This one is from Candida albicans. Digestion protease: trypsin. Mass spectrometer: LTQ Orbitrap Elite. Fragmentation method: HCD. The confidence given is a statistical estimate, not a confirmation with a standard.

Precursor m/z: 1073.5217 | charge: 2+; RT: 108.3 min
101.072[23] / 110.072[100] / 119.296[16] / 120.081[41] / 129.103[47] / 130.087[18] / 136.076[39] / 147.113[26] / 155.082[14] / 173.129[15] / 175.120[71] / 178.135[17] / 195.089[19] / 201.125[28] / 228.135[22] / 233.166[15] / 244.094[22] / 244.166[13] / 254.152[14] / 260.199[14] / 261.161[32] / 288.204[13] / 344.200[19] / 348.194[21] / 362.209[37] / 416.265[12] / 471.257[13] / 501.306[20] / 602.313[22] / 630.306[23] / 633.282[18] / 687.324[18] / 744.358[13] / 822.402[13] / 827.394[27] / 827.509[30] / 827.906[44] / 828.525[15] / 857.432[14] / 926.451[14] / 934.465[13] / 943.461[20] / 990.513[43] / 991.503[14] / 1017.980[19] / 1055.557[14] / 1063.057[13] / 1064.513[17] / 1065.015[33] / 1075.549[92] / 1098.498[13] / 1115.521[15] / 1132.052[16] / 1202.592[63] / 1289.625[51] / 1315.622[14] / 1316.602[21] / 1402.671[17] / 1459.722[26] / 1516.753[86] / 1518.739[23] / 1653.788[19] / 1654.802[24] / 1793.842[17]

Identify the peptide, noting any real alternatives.
IFTMHGGLSPDLNSMEQIR
Confidence: 90%

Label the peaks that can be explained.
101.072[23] imm(Q) / 110.072[100] imm(H) / 119.296[16] unknown / 120.081[41] imm(F) / 129.103[47] unknown / 130.087[18] unknown / 136.076[39] unknown / 147.113[26] unknown / 155.082[14] unknown / 173.129[15] internal-LS-CO / 175.120[71] y1 / 178.135[17] unknown / 195.089[19] internal-HG / 201.125[28] internal-LS / 228.135[22] internal-LN / 233.166[15] a2 / 244.094[22] unknown / 244.166[13] unknown / 254.152[14] unknown / 260.199[14] unknown / 261.161[32] b2 / 288.204[13] y2 / 344.200[19] b3-H2O / 348.194[21] unknown / 362.209[37] b3 / 416.265[12] y3 / 471.257[13] unknown / 501.306[20] unknown / 602.313[22] a5 / 630.306[23] b5 / 633.282[18] unknown / 687.324[18] b6 / 744.358[13] b7 / 822.402[13] unknown / 827.394[27] y15++ / 827.509[30] unknown / 827.906[44] unknown / 828.525[15] unknown / 857.432[14] b8 / 926.451[14] b9-H2O / 934.465[13] y17-H2O++ / 943.461[20] y17++ / 990.513[43] y8 / 991.503[14] unknown / 1017.980[19] unknown / 1055.557[14] unknown / 1063.057[13] unknown / 1064.513[17] parent-H2O++ / 1065.015[33] parent-NH3++ / 1075.549[92] unknown / 1098.498[13] unknown / 1115.521[15] unknown / 1132.052[16] unknown / 1202.592[63] y10 / 1289.625[51] y11 / 1315.622[14] unknown / 1316.602[21] unknown / 1402.671[17] unknown / 1459.722[26] y13 / 1516.753[86] y14 / 1518.739[23] unknown / 1653.788[19] y15 / 1654.802[24] y15 isotope / 1793.842[17] unknown

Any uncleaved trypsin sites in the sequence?
None were missed.

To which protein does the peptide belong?
Serine/threonine-protein phosphatase (GLC7, Q59N42), residues 172 to 190.

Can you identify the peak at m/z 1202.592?
That's y10 at m/z 1202.592, in other words the last 10 residues (PDLNSMEQIR), charge 1+.

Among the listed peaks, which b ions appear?
b2, b3, b5, b6, b7 and b8.